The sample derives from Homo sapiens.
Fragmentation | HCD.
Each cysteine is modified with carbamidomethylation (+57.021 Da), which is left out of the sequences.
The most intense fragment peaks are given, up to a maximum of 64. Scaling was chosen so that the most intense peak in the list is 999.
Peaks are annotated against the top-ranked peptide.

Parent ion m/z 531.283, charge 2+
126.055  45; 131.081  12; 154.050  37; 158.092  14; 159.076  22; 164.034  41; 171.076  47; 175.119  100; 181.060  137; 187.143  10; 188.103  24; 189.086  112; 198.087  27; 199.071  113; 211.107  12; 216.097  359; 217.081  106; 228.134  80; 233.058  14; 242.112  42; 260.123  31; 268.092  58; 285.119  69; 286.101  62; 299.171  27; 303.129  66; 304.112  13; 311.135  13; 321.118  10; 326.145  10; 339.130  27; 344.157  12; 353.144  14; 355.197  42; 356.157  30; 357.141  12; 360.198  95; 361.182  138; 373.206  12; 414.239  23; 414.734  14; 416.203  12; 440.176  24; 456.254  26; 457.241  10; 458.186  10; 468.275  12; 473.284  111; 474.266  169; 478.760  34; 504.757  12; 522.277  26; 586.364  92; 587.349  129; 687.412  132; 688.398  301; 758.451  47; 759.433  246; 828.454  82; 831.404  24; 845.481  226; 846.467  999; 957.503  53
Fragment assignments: 175.119 = y1 | 361.182 = y3 | 474.266 = y4 | 587.349 = y5 | 688.398 = y6 | 759.433 = y7 | 846.467 = y8 | 216.097 = b2 | 303.129 = b3 | 158.092 = y1-NH3 | 344.157 = y3-NH3 | 456.254 = y4-H2O | 457.241 = y4-NH3 | 828.454 = y8-H2O | 414.734 = y8-H2O²⁺ | 957.503 = y9-NH3 | 478.760 = y9-H2O²⁺ | 198.087 = b2-H2O | 199.071 = b2-NH3 | 285.119 = b3-H2O | 286.101 = b3-NH3 | 356.157 = b4-H2O | 357.141 = b4-NH3 | 458.186 = b5-NH3 | 188.103 = a2 | 522.277 = precursor-H2O²⁺ | 131.081 = internal SA-CO | 159.076 = internal SA | 242.112 = internal SAT-H2O | 260.123 = internal SAT | 373.206 = internal SATL
Sequence: SQSATLLGQ[+0.9840]R (prob. 99%)
Mods: deamidation on Q9 | Elemental formula: C43H76N14O17 | Matched intensity: 66% | Bonds covered: 7 of 9